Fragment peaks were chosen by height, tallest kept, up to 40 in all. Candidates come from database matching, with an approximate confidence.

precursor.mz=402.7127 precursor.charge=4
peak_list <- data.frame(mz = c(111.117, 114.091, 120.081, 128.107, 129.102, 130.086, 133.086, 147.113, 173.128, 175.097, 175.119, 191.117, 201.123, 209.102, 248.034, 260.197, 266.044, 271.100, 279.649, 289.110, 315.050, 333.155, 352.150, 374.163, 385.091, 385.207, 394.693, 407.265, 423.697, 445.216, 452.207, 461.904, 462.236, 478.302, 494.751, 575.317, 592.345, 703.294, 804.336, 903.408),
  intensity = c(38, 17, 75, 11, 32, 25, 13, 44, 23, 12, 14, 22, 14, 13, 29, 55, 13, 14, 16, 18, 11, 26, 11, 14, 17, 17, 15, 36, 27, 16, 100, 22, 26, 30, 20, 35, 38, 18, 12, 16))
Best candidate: VTAHAHGGDGINAFLK
Estimated confidence: 0.99
Other candidates: none
Calculated mass: 1606.8216 Da
Precursor error: +0.1 ppm
Matched intensity: 59%
Bond coverage: 8 of 15
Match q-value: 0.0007
Protein's organism: Caulobacter vibrioides
Measured neutral mass: 1606.822 Da
Order not fixed by the main ion series: V1-T2, A3-D9
Fragment matches: 120.081 immonium F | 129.102 y1-H2O | 130.086 y1-NH3 | 147.113 y1 | 173.128 a2 | 201.123 b2 | 209.102 int AH | 260.197 y2 | 333.155 int NAF | 407.265 y3 | 423.697 b9++ | 452.207 b10++ | 478.302 y4 | 575.317 y5-NH3 | 592.345 y5 | 903.408 b10

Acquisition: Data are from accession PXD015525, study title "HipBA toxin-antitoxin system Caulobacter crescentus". The sample material stems from Caulobacter vibrioides NA1000. Experimental condition: strain: NA1000; material: cells; genotype: wild type; time: exponential phase; medium: PYE; extract: SCX fraction, IMAC phosphopeptide enrichment. Cleavage enzyme: trypsin. The measurements used Q Exactive as the mass spectrometer and HCD for fragmentation.